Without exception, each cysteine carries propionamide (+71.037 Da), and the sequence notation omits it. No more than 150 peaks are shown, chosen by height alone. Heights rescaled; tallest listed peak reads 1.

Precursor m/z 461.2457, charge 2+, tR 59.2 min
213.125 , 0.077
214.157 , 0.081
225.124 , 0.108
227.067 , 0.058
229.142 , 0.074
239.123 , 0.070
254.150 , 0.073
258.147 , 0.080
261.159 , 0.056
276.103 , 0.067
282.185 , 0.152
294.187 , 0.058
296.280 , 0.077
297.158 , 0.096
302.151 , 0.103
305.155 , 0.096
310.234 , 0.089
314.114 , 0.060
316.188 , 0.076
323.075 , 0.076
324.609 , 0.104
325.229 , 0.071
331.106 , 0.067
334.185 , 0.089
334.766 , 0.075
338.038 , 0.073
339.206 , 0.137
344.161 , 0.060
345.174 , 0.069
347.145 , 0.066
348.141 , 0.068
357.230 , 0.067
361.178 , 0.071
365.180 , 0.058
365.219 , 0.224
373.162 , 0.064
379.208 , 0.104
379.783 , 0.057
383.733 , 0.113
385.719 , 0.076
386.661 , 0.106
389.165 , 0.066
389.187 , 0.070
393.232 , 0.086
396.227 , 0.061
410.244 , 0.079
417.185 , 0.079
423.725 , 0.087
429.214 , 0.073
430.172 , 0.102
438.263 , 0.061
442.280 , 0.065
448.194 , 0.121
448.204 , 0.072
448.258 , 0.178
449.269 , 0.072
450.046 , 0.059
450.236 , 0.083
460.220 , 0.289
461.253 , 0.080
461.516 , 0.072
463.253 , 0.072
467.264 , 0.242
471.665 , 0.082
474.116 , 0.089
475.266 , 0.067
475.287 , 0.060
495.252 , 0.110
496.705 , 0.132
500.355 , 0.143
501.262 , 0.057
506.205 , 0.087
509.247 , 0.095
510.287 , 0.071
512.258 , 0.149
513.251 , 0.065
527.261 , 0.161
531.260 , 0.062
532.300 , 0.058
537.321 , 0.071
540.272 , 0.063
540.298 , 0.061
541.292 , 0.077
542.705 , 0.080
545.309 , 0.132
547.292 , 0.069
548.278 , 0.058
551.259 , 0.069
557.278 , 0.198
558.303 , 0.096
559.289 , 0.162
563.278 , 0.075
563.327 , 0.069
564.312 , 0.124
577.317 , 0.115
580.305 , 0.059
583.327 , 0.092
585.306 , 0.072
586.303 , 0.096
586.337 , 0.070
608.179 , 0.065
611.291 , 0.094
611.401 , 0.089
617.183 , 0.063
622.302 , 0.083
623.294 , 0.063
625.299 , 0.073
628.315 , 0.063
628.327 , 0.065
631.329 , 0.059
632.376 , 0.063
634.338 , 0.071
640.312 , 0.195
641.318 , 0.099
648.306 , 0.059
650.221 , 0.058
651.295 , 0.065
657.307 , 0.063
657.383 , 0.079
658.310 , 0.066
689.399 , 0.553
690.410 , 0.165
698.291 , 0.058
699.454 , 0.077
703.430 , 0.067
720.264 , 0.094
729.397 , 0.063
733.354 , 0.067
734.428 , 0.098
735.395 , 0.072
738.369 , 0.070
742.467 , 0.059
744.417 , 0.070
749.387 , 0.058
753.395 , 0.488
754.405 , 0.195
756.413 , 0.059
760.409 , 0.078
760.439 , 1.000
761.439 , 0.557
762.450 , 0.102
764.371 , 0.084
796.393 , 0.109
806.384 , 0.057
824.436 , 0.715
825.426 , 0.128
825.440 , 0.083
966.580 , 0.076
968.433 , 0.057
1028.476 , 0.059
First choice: PALQM(+15.99)AFK
Confidence: very strong, 99%
Could also be: -
Theoretical neutral mass: 920.4790 Da; Explained intensity: 33%; Backbone bonds with an ion: 6 of 7; Species: Homo sapiens; Neutral mass: 920.477 Da; Peptide ends: one end was not made by the enzyme
Interpreted peaks:
282.19: b3
294.19: y2
365.22: y3
410.24: b4
448.26: y4-CH4SO
512.26: y4
557.28: b5
564.31: b6-CH4SO
611.29: b6-NH3
623.29: y5-NH3
628.32: b6
640.31: y5
641.32: y5 isotope
689.40: y6-CH4SO
753.40: y6
754.41: y6 isotope
760.44: y7-CH4SO
761.44: y7-CH4SO isotope
824.44: y7
825.44: y7 isotope

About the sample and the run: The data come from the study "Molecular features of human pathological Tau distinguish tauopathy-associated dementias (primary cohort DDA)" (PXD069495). The sample was taken from Homo sapiens. Experimental condition: material: cerebral cortex; clinical group: chronic traumatic encephalopathy; extract: sarkosyl-insoluble fraction. For digestion, trypsin was used. Instrument: timsTOF Pro.